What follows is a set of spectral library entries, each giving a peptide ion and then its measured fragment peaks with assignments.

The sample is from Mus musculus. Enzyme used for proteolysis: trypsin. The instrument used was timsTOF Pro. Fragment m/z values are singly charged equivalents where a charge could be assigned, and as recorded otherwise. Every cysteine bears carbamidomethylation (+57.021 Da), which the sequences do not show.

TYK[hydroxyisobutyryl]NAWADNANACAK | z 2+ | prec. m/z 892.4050
[1783.800,100%] = parent
[1765.783,16%]
[934.401,9%] = y9
[1519.689,8%] = y13
[1787.786,8%]
[1120.481,6%] = y10
[664.327,6%] = b5
[850.407,5%] = b6
[1305.564,4%] = y12
[863.369,3%] = y8
[593.293,3%] = b4
[449.214,2%] = y4
[1191.525,2%] = y11
[886.400,2%]
[875.914,1%]
[378.176,1%] = y3
[921.450,1%] = b7
[647.311,1%] = b5-NH3
[776.336,1%]
[1222.543,1%]
[894.471,1%]
[860.355,1%]
[1192.512,1%]
Chance of being right: 0.90

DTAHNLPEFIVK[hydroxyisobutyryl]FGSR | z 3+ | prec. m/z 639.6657
[779.440,100%] = y6
[1025.468,94%] = b9
[680.372,58%] = y5
[466.239,46%] = y4
[1138.547,41%] = b10
[878.401,39%] = b8
[652.304,39%] = b6
[2041.110,20%]
[879.392,19%]
[1451.760,18%] = b12
[1039.588,12%] = y8
[1918.009,12%]
[1266.687,11%]
[893.527,11%]
[997.461,9%]
[555.784,8%]
[633.332,8%]
[1238.627,8%] = b11 isotope
[892.523,8%] = y7
[1237.609,7%]
[1237.630,7%] = b11
[319.172,7%] = y3
[446.767,7%] = y7^2+
[520.302,6%] = y8^2+
[341.191,6%]
[669.835,5%]
[800.410,5%]
[620.316,5%]
[662.352,5%] = y5-H2O
[1192.583,5%]
[720.361,4%]
[583.740,4%]
[872.440,4%]
[763.375,4%]
[664.355,4%]
[1007.466,4%] = b9-H2O
[768.384,3%]
[778.360,3%]
[374.168,3%] = int(PEF)
[488.246,3%]
[209.102,3%] = int(AH)
[584.754,3%]
[634.984,3%]
[227.099,3%]
[828.416,3%] = b14^2+
[375.689,3%]
[441.213,3%]
[210.189,3%]
[1254.643,3%]
[510.280,3%]
[801.427,3%]
[334.216,3%]
[790.920,3%] = b13-H2O^2+
[499.745,3%]
[478.251,3%]
[722.433,3%]
[874.367,2%]
[1004.568,2%]
[506.254,2%]
[718.396,2%]
[233.173,2%]
[499.239,2%]
[543.764,2%]
[910.982,2%]
Chance of being right: 0.90